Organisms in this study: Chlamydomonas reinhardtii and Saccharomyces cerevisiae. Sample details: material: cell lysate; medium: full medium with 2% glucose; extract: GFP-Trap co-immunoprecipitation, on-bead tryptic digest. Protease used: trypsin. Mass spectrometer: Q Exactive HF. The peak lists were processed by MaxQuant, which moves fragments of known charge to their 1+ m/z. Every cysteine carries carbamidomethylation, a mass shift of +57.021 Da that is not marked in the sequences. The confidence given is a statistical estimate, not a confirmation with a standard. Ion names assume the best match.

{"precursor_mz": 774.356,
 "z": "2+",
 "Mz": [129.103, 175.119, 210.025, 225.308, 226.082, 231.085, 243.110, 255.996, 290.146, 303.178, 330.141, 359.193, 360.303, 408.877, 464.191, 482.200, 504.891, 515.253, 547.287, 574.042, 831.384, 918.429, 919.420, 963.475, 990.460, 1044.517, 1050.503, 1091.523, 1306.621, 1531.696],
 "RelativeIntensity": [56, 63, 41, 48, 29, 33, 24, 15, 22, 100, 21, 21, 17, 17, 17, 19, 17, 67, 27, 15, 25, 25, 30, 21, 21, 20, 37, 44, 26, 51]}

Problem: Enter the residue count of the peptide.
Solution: 15 residues long.

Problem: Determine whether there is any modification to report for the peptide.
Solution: No, there is none to report.

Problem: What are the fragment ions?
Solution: y1 at 175.119 | y2 at 303.178 | y4 at 515.253 | y9 at 918.429 | b2 at 243.110 | b3 at 330.141 | b2-NH3 at 226.082

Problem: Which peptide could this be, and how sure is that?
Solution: QNSQTASSSAAPDQR
P(correct): 99%

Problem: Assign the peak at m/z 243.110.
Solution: The signal at m/z 243.110 corresponds to b2, namely the first 2 residues (QN), charge 1+.